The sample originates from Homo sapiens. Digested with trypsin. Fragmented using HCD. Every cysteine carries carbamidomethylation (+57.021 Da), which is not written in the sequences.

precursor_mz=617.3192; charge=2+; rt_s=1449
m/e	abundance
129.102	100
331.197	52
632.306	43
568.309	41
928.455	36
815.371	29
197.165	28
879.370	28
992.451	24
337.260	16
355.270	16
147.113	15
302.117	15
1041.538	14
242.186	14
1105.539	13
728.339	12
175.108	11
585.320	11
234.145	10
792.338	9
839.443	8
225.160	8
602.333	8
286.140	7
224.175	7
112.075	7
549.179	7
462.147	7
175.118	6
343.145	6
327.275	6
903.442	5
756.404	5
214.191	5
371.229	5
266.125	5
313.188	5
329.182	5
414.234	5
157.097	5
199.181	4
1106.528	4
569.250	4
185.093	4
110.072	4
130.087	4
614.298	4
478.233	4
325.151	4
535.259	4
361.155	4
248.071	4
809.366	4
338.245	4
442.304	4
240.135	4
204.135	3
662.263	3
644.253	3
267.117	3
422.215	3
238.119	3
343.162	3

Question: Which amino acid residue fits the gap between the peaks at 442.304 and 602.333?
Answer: Gap: 160.029 | Match: cysteine (C) with carbamidomethylation | Residue mass: 160.031

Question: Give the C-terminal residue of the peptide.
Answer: Lysine, K.

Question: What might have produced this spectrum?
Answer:
1. KLISCPGM(+15.99)PSK: 99%

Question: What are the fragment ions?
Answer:
129.102 → y1-H2O
130.087 → y1-NH3
147.113 → y1
157.097 → int(PS-CO)
185.093 → int(PS)
214.191 → a2
224.175 → b2-H2O
225.160 → b2-NH3
234.145 → y2
242.186 → b2
248.071 → int(SC)
302.117 → int(PGM(+15.99))
313.188 → y3-H2O
327.275 → a3
331.197 → y3
337.260 → b3-H2O
338.245 → b3-NH3
343.145 → int(ISC-H2O)
355.270 → b3
361.155 → int(ISC)
414.234 → y4-CH4SO
442.304 → b4
462.147 → int(CPGM(+15.99))
478.233 → y4
535.259 → y5
568.309 → y6-CH4SO
585.320 → parent-CH4SO^2+
602.333 → b5
614.298 → y6-H2O
632.306 → y6
728.339 → y7-CH4SO
756.404 → b7
792.338 → y7
815.371 → y8-CH4SO
839.443 → b8-CH4SO
879.370 → y8
903.442 → b8
928.455 → y9-CH4SO
992.451 → y9
1041.538 → y10-CH4SO
1105.539 → y10